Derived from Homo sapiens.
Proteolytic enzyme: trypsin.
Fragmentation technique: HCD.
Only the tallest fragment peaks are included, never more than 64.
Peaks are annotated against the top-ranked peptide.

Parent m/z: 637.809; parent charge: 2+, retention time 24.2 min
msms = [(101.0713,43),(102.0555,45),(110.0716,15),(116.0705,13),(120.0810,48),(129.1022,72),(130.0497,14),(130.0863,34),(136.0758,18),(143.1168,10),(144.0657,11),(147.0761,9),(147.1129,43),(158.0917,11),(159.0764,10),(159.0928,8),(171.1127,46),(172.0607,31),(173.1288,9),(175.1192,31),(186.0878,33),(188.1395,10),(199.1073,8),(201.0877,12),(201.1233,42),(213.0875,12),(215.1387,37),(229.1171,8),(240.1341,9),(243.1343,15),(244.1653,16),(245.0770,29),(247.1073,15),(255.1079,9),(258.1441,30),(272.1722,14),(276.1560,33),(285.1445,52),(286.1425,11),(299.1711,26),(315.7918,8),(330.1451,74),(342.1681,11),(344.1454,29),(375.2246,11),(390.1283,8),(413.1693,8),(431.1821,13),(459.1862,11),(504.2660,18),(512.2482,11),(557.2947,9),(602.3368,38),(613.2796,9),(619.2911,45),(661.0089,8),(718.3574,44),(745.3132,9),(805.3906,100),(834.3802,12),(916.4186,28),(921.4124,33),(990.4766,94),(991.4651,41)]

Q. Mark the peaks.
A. 147.1129: y1 +K | 276.1560: y2 +E | 375.2246: y3 +V | 504.2660: y4 +E | 619.2911: y5 +D | 718.3574: y6 +V | 805.3906: y7 +S | 990.4766: y9 +GQ | 172.0607: b1 +(ac)-E | 285.1445: b2 +I | 342.1681: b3 +G | 129.1022: y1-H2O | 130.0863: y1-NH3 | 258.1441: y2-H2O | 916.4186: y8-NH3 | 144.0657: a1 | 299.1711: internal-IGQ | 344.1454: internal-VDE | 101.0713: Q immonium | 102.0555: E immonium

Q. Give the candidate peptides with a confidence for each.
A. (ac)-EIGQSVDEVEK (99%)